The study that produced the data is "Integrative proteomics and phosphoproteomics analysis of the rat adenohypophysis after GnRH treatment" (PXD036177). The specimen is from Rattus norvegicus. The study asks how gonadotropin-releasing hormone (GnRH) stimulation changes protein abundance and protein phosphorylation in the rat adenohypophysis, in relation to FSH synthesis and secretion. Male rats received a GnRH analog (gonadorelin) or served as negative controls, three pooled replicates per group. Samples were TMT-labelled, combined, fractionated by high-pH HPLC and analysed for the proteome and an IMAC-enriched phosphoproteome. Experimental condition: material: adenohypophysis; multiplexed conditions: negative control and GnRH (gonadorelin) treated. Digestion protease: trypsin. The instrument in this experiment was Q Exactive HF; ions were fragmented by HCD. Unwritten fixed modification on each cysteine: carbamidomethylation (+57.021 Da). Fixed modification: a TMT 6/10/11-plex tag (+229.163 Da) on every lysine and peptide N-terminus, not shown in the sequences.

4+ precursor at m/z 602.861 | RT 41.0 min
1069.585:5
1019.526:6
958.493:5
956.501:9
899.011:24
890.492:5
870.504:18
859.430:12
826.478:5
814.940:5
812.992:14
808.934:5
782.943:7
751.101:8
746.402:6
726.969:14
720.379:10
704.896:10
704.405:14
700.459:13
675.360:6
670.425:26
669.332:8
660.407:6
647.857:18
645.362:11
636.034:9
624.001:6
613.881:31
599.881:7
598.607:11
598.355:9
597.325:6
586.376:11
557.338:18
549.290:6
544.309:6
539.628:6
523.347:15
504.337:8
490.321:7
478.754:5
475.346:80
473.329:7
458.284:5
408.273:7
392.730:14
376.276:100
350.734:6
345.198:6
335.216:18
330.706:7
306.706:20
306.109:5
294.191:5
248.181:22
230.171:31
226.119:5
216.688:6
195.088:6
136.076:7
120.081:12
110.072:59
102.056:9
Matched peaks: 110.072 (H immonium), 195.088 (internal-GH), 230.171 (tag ion), 306.706 (y(3)²⁺), 335.216 (y(4)²⁺), 345.198 (b(1)), 376.276 (y(1)), 392.730 (y(5)²⁺), 408.273 (b(3)²⁺), 458.284 (b(2)), 475.346 (y(2)), 478.754 (y(7)²⁺), 557.338 (b(6)²⁺), 598.355 (p-H2O⁴⁺), 598.607 (p-NH3⁴⁺), 613.881 (b(7)²⁺), 645.362 (b(14)³⁺), 670.425 (b(8)²⁺), 726.969 (b(9)²⁺), 812.992 (b(11)²⁺), 870.504 (b(12)²⁺), 890.492 (b(13)-NH3²⁺), 899.011 (b(13)²⁺), 956.501 (y(7)), 1069.585 (y(8))
Potential peptides: {"DIKPSNLLLGDDGHVK": 0.99}
Molecular formula: C99[13C]12H185N24[15N]3O31
Protein: Calcium/calmodulin-dependent protein kinase kinase 1 (Camkk1, P97756)
Protein positions: 275-290
Species: Rattus norvegicus
Order not fixed by the main ion series: P4-N6, G10-D11